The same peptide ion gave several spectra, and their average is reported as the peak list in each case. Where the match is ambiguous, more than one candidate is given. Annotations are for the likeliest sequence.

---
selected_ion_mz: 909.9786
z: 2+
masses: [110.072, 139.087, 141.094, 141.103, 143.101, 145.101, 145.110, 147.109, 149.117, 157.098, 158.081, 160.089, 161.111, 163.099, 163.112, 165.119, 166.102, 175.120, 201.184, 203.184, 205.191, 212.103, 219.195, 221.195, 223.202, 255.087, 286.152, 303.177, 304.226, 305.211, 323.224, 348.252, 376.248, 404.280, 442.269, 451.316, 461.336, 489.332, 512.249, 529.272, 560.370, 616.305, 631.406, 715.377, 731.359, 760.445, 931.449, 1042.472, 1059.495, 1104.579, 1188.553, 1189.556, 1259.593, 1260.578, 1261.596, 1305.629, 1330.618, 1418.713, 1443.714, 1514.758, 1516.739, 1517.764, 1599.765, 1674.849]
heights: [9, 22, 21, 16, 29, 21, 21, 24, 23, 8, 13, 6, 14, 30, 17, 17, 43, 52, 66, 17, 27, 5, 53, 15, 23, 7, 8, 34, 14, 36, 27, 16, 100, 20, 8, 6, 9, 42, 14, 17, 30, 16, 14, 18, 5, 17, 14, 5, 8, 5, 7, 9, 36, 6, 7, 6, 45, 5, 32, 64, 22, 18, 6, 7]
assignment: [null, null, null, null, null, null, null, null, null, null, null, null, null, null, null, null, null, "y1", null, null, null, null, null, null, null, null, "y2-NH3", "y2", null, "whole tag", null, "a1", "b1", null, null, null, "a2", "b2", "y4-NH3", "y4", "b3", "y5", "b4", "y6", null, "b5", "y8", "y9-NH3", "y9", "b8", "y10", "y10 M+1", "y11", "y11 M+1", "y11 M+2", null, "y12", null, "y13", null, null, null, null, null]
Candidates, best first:
* [iTRAQ8plex]-ALAAEQSEVSPEQR: near certain, 99%
Chemical formula: C69[13C]7H127N22[15N]O28 | Calculated mass: 1817.9426 Da | Matched intensity: 44% | Order taken from the database: S7-E8, P11-E12

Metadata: The sample was prepared from Escherichia coli. Fragmentation technique: HCD.